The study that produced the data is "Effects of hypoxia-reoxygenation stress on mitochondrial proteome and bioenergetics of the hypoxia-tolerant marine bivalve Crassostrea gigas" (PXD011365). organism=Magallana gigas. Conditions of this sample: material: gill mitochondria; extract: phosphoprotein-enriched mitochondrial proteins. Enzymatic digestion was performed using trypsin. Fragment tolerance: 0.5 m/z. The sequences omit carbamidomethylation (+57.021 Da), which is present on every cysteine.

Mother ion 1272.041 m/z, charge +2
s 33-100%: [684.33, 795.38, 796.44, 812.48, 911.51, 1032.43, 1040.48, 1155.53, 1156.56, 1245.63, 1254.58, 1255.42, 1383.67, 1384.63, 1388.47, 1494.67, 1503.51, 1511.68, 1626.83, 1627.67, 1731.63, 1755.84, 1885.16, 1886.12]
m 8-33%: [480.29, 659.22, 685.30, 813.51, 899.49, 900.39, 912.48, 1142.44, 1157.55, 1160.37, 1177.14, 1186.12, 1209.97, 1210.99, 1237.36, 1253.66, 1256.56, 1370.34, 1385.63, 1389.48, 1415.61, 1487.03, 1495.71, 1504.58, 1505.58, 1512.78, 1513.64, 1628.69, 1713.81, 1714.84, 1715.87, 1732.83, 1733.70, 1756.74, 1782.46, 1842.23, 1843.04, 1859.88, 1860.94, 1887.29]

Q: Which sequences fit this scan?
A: GDGTNVDEEDQLDDEVQGFDFAK [very strong, 99%]

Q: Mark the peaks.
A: 480.29: y4; 659.22: b7; 684.33: y6; 685.30: y6 isotope; 812.48: y7; 813.51: y7 isotope; 899.49: b9-H2O; 900.39: b9-NH3; 911.51: y8; 912.48: y8 isotope; 1032.43: b10; 1040.48: y9; 1142.44: b11-H2O; 1155.53: y10; 1156.56: y10 isotope; 1160.37: b11; 1177.14: y21-H2O++; 1186.12: y21++; 1253.66: y11-NH3; 1255.42: b12-H2O; 1383.67: y12; 1384.63: y12 isotope; 1388.47: b13; 1389.48: b13 isotope; 1503.51: b14; 1504.58: b14 isotope; 1511.68: y13; 1512.78: y13 isotope; 1626.83: y14; 1627.67: y14 isotope; 1713.81: b16-H2O; 1731.63: b16; 1755.84: y15; 1756.74: y15 isotope; 1859.88: b17; 1860.94: b17 isotope

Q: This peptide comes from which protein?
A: UDP-glucose:glycoprotein glucosyltransferase 1 (CGI_10019410, K1RTD6), residues 255 to 277.

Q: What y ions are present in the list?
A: y4, y6, y7, y8, y9, y10, y12, y13, y14, y15 and y21.